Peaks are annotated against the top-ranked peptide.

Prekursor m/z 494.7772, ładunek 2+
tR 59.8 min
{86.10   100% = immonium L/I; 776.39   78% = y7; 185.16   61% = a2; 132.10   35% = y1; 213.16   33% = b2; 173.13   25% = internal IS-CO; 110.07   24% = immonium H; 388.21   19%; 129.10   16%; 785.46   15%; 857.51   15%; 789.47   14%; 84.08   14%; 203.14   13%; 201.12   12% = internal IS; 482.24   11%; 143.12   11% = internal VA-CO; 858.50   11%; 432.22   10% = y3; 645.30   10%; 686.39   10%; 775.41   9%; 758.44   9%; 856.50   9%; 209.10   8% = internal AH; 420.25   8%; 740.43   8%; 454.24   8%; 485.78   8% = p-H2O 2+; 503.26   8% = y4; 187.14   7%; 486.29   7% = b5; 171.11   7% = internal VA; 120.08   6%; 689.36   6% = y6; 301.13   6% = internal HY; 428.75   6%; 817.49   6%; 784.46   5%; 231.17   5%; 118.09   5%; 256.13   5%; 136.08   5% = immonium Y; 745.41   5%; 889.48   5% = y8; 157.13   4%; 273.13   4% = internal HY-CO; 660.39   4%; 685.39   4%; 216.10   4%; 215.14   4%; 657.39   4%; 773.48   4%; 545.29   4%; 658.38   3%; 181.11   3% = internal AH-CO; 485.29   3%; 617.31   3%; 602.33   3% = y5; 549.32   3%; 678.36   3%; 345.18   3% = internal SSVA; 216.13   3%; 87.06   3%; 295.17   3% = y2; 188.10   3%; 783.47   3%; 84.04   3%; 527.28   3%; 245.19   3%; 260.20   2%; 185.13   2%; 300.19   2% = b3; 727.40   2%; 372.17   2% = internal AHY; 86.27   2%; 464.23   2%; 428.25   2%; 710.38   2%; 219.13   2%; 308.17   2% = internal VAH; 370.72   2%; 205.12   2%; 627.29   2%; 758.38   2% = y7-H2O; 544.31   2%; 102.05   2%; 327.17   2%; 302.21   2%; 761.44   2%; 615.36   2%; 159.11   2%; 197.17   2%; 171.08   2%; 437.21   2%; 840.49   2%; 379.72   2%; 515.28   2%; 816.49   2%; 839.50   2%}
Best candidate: VISSVAHYL
Probability: 99%
Error: +0.9 ppm

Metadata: Organism of origin: Homo sapiens. The sample: run type: fraction series; strain: SK-N-MC expressing HLA-A*02:01; material: cells; health: Ewing sarcoma; treatment: interferon gamma; dose: 100 IU/mL; time: 24 h; extract: HLA class I peptides (bb7.2 immunoprecipitation); fraction: 1. Was there a digestion step? No, the peptides were measured without protease treatment. How were the spectra acquired? On Orbitrap Fusion, using HCD.